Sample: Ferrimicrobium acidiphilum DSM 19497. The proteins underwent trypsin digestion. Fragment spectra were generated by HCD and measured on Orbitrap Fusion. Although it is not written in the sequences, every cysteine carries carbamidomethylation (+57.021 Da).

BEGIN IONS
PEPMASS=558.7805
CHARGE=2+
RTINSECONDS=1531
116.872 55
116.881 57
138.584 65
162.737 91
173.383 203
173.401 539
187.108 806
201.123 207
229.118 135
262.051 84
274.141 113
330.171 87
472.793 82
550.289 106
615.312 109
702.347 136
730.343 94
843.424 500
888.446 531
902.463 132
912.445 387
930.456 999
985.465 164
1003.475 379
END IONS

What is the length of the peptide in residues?
It contains 10 residues.

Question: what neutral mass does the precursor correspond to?
1115.546 Da, where the mass equals 2 times (m/z − 1.00728).

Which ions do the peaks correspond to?
  187.108 y2
  274.141 y3
  888.446 y8
  1003.475 y9
  229.118 b2
  330.171 b3
  615.312 b5
  843.424 b7
  930.456 b8
  985.465 y9-18
  912.445 b8-18
  201.123 a2
  902.463 a8

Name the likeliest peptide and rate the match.
LDTERLDSPA
P(correct): 99%

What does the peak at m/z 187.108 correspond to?
m/z 187.108 = y2; the last 2 residues (PA), charge 1+.

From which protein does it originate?
L-glutamate gamma-semialdehyde dehydrogenase (rocA2, A0A0D8FUP3), residues 610 to 619.

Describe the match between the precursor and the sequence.
By calculation the m/z is 558.7802, which means an error of +0.5 ppm.

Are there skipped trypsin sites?
The count is 1, after R5.